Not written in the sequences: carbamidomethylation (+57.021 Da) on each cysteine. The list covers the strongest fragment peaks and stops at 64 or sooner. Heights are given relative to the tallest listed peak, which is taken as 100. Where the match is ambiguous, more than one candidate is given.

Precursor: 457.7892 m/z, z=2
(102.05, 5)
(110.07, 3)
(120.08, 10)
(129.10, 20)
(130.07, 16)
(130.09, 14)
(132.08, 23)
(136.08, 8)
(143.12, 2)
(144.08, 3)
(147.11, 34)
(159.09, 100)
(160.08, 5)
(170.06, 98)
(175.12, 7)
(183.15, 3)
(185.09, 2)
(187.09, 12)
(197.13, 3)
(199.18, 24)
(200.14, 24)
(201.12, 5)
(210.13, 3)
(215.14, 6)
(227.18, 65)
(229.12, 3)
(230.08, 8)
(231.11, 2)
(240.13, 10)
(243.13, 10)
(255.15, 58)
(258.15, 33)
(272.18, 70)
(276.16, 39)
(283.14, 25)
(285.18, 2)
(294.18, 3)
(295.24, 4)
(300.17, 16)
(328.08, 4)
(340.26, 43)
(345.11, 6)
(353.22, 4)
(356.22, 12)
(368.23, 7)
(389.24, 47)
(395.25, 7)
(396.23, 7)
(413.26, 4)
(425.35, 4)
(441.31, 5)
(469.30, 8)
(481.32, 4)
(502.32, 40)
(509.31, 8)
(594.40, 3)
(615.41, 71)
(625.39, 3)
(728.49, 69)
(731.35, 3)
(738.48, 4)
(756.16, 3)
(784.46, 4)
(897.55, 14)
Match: WLLLLEK
Estimated confidence: near certain
Modifications: none
Elemental formula: C46H75N9O10
Calculated mass: 913.5637 Da
Precursor error: +0.2 ppm
Residues whose order the peaks leave open: none
Annotation:
- y1-H2O, 129.10
- y1-NH3, 130.09
- y1, 147.11
- W immonium, 159.09
- int(LL-CO), 199.18
- int(LE-CO), 215.14
- int(LL), 227.18
- int(LE), 243.13
- y2-H2O, 258.15
- a2, 272.18
- y2, 276.16
- b2, 300.17
- int(LLL), 340.26
- int(LLE), 356.22
- y3, 389.24
- b3-H2O, 395.25
- b3, 413.26
- int(LLLE), 469.30
- y4, 502.32
- y5, 615.41
- y6, 728.49

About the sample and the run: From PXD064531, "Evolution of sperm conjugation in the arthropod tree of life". Sample conditions: organism: Cuerna striata; material: spermatostyles (pooled from several males); extract: SDS-PAGE gel slice, in-gel tryptic digest; fraction: gel slice 2. The peptides come from proteins digested with trypsin. The peptides were measured on Orbitrap Fusion Lumos.